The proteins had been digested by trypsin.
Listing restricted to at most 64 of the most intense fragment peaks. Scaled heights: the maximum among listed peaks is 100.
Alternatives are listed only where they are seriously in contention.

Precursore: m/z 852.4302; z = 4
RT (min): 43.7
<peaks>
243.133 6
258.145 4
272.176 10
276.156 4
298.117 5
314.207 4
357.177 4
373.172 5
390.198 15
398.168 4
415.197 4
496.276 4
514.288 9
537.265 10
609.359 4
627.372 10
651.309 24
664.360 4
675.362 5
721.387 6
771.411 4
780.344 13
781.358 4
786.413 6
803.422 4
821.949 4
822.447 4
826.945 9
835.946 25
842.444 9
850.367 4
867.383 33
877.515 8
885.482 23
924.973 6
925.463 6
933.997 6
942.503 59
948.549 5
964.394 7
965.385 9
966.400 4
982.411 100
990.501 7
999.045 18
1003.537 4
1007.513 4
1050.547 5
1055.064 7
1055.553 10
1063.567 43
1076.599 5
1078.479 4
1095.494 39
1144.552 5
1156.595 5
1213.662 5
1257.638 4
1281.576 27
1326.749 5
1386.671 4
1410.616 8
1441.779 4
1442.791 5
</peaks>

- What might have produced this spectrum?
  1. SLIEALIHAGAHLDTQVNIEWLDSENFNEK [confident, 99%]

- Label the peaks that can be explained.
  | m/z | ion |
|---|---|
| 243.133 | int. IE |
| 258.145 | y2-H2O |
| 276.156 | y2 |
| 314.207 | b3 |
| 357.177 | int. NIE |
| 373.172 | y3-NH3 |
| 390.198 | y3 |
| 415.197 | int. WLD |
| 496.276 | b5-H2O |
| 514.288 | b5 |
| 537.265 | y4 |
| 609.359 | b6-H2O |
| 627.372 | b6 |
| 651.309 | y5 |
| 721.387 | b14²⁺ |
| 771.411 | b21³⁺ |
| 780.344 | y6 |
| 826.945 | b16-H2O²⁺ |
| 835.946 | b16²⁺ |
| 850.367 | y7-NH3 |
| 867.383 | y7 |
| 877.515 | b8 |
| 885.482 | b17²⁺ |
| 933.997 | b18-NH3²⁺ |
| 942.503 | b18²⁺ |
| 948.549 | b9 |
| 964.394 | y8-H2O |
| 965.385 | y8-NH3 |
| 982.411 | y8 |
| 999.045 | b19²⁺ |
| 1055.064 | b20-NH3²⁺ |
| 1063.567 | b20²⁺ |
| 1076.599 | b11 |
| 1078.479 | y9-NH3 |
| 1095.494 | y9 |
| 1156.595 | b21²⁺ |
| 1213.662 | b12 |
| 1281.576 | y10 |
| 1326.749 | b13 |
| 1410.616 | y11 |
| 1441.779 | b14 |
| 1442.791 | b14 isotope |

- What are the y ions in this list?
  y2, y3, y4, y5, y6, y7, y8, y9, y10 and y11.

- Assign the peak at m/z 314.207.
  The ion at m/z 314.207 is b3, corresponding to the first 3 residues (SLI), charge 1+.

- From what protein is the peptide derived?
  CTP synthase (pyrG, O25116, Helicobacter pylori), residues 308 to 337.

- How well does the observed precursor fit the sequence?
  Calculated m/z: 852.4283; error: +2.2 ppm.